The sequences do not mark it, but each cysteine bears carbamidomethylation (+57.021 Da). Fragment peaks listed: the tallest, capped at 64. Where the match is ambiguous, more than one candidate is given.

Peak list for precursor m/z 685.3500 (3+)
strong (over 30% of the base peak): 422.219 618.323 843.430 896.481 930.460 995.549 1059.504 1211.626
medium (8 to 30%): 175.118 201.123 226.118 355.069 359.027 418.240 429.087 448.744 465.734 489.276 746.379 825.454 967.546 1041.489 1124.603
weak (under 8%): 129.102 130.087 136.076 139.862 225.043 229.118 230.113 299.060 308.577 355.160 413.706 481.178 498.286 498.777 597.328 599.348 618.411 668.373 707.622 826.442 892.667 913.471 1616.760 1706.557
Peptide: [+43.0058]-ARARTPEAVESPQEASGVR, 99%
Elemental formula: C83H140N30O31 | Precursor error: -0.9 ppm | Share of listed intensity explained: 79% | Stretches of unproven order: A1-R4, T5-A8, S16-V18
Peak annotations: y8 843.430, b8 896.481, y8²⁺ 422.219, y9 930.460, b9 995.549, y10 1059.504, b11 1211.626, y6 618.323, y9²⁺ 465.734, b8²⁺ 448.744, y5 489.276, int VE-CO 201.123, y7 746.379, y4 418.240, a9 967.546, y1 175.118, y10-H2O 1041.489, int PQ 226.118, int VE 229.118, y8-NH3²⁺ 413.706, int PQE 355.160, b4 498.286

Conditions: Sample organism: Homo sapiens. Precursors were fragmented using HCD.